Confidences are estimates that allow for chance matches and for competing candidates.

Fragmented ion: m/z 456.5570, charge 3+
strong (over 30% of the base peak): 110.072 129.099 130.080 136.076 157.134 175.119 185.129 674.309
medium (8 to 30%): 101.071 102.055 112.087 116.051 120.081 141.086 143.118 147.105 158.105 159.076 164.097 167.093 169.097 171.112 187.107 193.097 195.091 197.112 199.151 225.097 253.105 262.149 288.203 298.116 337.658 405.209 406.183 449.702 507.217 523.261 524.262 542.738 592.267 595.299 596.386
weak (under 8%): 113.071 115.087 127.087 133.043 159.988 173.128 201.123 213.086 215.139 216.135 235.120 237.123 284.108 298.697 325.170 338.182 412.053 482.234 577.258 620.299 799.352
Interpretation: ALVADSHPE[Carbamidomethyl]SER [low]; else ALVADSHPESE[Carbamidomethyl]R [very low]
Observed mass: 1366.649 Da
Ions assigned, assuming the first:
* 102.055 = E immonium
* 110.072 = H immonium
* 112.087 = R-NH3 immonium
* 143.118 = int(VA-CO)
* 157.134 = a2
* 171.112 = int(VA)
* 175.119 = y1
* 185.129 = b2
* 225.097 = int(SH)
* 235.120 = int(HP)
* 337.658 = y5++
* 406.183 = y6++
* 449.702 = y7++
* 507.217 = y8++
* 542.738 = y9++
* 577.258 = y4
* 592.267 = y10++
* 674.309 = y5

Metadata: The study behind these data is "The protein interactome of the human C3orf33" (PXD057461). The sample was sourced from Homo sapiens. The sample: strain: U2OS; material: cells; genotype: stable expression of 3xFlag-tagged C3orf33; treatment: anti-Flag affinity purification; medium: DMEM high glucose with 10% FBS; extract: anti-Flag bead eluate (3xFlag peptide competition). Enzymatic digestion was performed using trypsin. Spectrometer: Q Exactive.